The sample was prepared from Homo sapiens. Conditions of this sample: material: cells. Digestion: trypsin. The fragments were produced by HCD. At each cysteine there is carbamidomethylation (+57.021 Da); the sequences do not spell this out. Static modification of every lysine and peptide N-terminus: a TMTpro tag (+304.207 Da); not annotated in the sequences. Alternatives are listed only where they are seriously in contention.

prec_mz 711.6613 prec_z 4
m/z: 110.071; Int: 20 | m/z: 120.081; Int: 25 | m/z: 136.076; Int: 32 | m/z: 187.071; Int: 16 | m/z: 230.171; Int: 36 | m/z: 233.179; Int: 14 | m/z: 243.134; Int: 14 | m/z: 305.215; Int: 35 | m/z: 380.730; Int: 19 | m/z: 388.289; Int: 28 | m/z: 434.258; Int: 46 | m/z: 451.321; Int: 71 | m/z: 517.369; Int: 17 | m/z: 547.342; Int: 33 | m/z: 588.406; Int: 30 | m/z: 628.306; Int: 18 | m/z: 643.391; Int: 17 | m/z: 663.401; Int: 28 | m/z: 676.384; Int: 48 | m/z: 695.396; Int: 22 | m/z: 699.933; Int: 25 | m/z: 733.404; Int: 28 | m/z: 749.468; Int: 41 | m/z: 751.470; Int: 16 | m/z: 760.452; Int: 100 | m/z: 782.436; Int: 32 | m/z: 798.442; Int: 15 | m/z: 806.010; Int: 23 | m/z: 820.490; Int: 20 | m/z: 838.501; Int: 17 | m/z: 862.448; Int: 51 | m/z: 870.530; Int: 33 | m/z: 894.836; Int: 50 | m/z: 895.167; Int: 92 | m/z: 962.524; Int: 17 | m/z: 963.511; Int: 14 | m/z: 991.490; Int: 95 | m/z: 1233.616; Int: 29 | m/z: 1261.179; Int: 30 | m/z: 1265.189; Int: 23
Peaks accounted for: no ion series assigned
Call: unknown